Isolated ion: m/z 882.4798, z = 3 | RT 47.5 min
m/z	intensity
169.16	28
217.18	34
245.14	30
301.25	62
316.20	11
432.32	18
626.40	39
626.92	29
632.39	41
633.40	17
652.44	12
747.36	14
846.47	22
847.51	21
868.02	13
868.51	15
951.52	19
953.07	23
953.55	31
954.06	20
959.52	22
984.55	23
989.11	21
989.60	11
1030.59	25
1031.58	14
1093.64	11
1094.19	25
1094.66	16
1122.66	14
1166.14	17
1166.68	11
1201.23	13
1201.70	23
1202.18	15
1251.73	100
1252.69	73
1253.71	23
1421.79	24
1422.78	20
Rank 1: LMASGPIAGLAEIGIPAVHAGSSIMPGK
Confidence in the match: 0.90
Mods: none
Formula: C117H197N31O34S2
Mass error: +3.6 ppm
Intensity explained: 60%
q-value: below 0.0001
Organism: Nitrosopumilus maritimus
Stretches of unproven order: L1-M2, S4-A8, G9-L10, A11-I13, G14-I15, P16-V18, A20-S22, S23-I24, P26-K28
Labelled peaks: a2 = 217.18 | b2 = 245.14 | y3 = 301.25 | b3 = 316.20 | y4 = 432.32 | y13(2+) = 626.40 | y6 = 632.39 | y6+i = 633.40 | b7-H2O = 652.44 | y9 = 847.51 | y18(2+) = 868.02 | y20(2+) = 953.07 | y10 = 984.55 | y23(2+) or b12-H2O = 1093.64 | b12-NH3 = 1094.66 | y26(2+) = 1201.23 | y13 = 1251.73 | y13+i = 1252.69 | y15 = 1421.79 | y15+i = 1422.78

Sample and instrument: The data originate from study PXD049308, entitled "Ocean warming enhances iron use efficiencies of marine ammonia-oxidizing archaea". Source species: Nitrosopumilus maritimus SCM1. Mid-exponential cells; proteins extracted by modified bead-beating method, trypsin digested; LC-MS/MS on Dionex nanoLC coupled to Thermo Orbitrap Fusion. Recorded for this sample: strain: SCM1; material: whole cells; medium: trace metal clean medium with 1 mM ammonia. The sample was digested using trypsin. Data were collected on Orbitrap Fusion. The fragment scans are low resolution (about ±0.5 m/z).